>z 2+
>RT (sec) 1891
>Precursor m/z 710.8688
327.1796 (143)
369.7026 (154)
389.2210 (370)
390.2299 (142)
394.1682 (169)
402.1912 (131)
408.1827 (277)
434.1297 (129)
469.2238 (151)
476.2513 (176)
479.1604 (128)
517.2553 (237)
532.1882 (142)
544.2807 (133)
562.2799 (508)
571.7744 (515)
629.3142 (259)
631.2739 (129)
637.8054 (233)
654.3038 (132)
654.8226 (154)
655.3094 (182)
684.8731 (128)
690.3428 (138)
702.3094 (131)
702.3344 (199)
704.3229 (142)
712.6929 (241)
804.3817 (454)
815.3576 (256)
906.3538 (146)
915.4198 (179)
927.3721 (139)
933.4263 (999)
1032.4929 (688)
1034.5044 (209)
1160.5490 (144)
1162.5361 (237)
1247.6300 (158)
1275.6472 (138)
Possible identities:
- LFQVENQSAQEK | highly likely
Modified residues: none
Mass error: +16.6 ppm
Cleavages seen: 7 of 11
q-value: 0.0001
Protein match: Microtubule-actin cross-linking factor 1, isoforms 1/2/3/4/5 (MACF1, Q9UPN3)
Measured neutral mass: 1419.723 Da
Interpreted peaks: 389.2210 b3 | 562.2799 y5 | 571.7744 y10-H2O++ | 654.3038 y11++ | 690.3428 y6 | 702.3344 prec-NH3++ | 804.3817 y7 | 915.4198 y8-H2O | 933.4263 y8 | 1032.4929 y9 | 1160.5490 y10

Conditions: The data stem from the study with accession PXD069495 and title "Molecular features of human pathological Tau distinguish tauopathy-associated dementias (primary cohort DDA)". The sample was sourced from Homo sapiens. Conditions of this sample: material: cerebral cortex; clinical group: Alzheimer disease; extract: sarkosyl-insoluble fraction. Enzymatic digestion was performed using trypsin. Source instrument: timsTOF Pro.